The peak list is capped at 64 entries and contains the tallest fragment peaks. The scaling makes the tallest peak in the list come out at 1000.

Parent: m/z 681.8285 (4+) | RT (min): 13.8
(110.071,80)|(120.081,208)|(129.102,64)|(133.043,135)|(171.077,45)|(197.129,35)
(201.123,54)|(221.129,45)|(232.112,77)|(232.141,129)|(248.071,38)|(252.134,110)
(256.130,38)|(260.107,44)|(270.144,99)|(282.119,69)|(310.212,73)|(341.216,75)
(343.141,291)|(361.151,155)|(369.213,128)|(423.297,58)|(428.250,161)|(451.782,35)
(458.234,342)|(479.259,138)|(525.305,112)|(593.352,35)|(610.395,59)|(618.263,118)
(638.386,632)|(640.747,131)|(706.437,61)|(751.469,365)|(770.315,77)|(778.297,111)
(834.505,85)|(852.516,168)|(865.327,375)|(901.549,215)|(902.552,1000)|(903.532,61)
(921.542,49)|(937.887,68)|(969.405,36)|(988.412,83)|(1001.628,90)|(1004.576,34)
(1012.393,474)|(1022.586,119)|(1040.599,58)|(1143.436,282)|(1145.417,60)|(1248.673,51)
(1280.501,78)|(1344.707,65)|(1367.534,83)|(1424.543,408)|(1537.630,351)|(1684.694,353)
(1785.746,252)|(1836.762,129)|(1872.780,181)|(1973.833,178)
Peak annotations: 232.141: y2 +GR; 458.234: y4 +PE; 618.263: y5 +C[Carbamidomethyl]; 778.297: y6 +C[Carbamidomethyl]; 865.327: y7 +S; 1012.393: y8 +F; 1143.436: y9 +M; 1280.501: y10 +H; 640.747: y10++; 1367.534: y11 +S; 1424.543: y12 +G; 1537.630: y13 +L; 1684.694: y14 +F; 1785.746: y15 +T; 1872.780: y16 +S; 1973.833: y17 +T; 428.250: b4; 525.305: b5 +P; 638.386: b6 +L; 751.469: b7 +L; 852.516: b8 +T; 1040.599: b10 +ST; 834.505: b8-H2O; 921.542: b9-H2O; 1022.586: b10-H2O; 610.395: a6; 248.071: int(SC[Carbamidomethyl]); 282.119: int(GSH); 110.071: imm(H); 120.081: imm(F); 133.043: imm(C(cam))
Candidate sequences:
#1 KADLPLLTSTFLGSHMFSC[Carbamidomethyl]C[Carbamidomethyl]PEGR, 0.99
Modified residues: carbamidomethylation on C19 and carbamidomethylation on C20
Formula: C118H186N32O36S3
Mass error: -0.8 ppm
Bond coverage: 18 of 23
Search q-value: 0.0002

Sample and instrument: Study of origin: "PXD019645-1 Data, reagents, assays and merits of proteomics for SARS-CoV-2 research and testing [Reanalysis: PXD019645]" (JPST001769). The digest was prepared with trypsin. Run on Orbitrap Fusion Lumos.